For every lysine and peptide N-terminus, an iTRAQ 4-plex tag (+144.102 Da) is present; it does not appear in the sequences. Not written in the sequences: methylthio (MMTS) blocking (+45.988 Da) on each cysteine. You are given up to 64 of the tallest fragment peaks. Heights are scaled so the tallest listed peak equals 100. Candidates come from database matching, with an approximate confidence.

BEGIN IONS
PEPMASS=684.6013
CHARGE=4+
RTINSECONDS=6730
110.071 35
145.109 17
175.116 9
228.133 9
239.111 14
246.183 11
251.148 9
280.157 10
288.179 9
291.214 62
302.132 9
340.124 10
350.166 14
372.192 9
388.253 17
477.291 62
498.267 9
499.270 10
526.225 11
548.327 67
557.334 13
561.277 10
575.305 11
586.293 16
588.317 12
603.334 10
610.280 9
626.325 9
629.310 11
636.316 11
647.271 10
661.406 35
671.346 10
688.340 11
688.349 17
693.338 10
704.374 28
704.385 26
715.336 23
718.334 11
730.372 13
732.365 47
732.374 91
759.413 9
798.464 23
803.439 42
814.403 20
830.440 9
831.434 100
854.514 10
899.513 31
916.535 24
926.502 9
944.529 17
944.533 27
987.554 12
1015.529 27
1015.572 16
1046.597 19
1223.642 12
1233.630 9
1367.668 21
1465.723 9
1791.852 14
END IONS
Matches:
#1 SRNTEVIACSVDSHFTHLAWK (secure)
Chemical formula: C114[13C]6H187N33[15N]2O34S2
Theoretical neutral mass: 2734.3563 Da
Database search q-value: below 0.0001
Source protein: Thioredoxin peroxidase (DN052_02080, A0A2W1KHJ0)
Species: Acidithiobacillus ferrooxidans
Neutral mass: 2734.376 Da
Labelled peaks:
  291.214 y1
  477.291 y2
  548.327 y3
  661.406 y4
  798.464 y5
  899.513 y6
  1046.597 y7
  1791.852 y14
  603.334 b4
  732.374 b5
  831.434 b6
  944.529 b7
  1015.572 b8
  715.336 b5-NH3
  814.403 b6-NH3
  926.502 b7-H2O
  916.535 a7
  239.111 int TH
  251.148 int HL
  302.132 int SVD
  340.124 int DSH
  110.071 imm H
  145.109 intact tag

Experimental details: Sample species: Acidithiobacillus ferrooxidans ATCC 53993. Recorded for this sample: strain: ATCC 53993; material: cells; itraq mix: control (114), adapted to 100 mM CdSO4 (115), 60 min shock in 75 mM CdSO4 (116). For digestion, trypsin was used. The instrument in this experiment was TripleTOF 5600.